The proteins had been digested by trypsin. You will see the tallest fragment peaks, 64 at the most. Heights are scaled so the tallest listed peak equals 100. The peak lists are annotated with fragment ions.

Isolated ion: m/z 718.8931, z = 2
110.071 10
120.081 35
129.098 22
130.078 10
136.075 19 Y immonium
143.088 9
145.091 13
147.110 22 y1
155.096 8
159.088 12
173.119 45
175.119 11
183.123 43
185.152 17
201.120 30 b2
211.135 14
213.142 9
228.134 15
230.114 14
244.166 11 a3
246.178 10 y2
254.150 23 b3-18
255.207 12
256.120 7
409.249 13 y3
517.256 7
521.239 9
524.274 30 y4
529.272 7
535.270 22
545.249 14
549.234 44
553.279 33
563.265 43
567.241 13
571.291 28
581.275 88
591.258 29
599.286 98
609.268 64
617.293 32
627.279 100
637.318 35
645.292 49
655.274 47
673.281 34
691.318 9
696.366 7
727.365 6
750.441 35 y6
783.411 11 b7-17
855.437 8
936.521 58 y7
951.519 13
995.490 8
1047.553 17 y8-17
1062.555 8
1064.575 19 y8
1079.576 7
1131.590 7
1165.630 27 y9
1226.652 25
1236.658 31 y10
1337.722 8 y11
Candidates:
1. VTATQWLIDYVK - confident, 99%
Monoisotopic mass: 1435.7711 Da | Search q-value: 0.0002 | Measured neutral mass: 1435.772 Da | Peptide ends: one end was not made by the enzyme